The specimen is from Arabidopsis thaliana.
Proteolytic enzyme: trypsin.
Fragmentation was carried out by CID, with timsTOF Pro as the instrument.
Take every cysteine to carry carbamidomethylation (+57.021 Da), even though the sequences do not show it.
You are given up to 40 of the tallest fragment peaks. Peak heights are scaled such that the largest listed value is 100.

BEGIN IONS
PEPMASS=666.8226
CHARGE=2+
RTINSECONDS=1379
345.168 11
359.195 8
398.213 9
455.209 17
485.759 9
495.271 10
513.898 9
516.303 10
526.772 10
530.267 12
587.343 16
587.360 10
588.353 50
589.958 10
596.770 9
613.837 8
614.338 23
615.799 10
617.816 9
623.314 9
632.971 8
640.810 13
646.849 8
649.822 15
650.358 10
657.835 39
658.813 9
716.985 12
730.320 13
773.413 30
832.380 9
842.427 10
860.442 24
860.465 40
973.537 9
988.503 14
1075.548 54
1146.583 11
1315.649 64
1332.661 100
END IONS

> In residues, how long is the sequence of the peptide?
Peptide length = 12 residues.

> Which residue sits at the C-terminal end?
K (lysine).

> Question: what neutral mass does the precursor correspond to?
1331.631 Da, the result of (m/z minus 1.00728) times 2.

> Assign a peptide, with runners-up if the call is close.
1. WASQSGEPLETK (0.99)

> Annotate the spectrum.
359.195 [y(3)-H2O], 455.209 [b(4)-H2O], 485.759 [y(9)-H2O++], 587.343 [y(5)], 657.835 [prec-H2O++], 773.413 [y(7)], 842.427 [y(8)-H2O], 860.442 [y(8)], 988.503 [y(9)], 1075.548 [y(10)], 1146.583 [y(11)], 1332.661 [prec]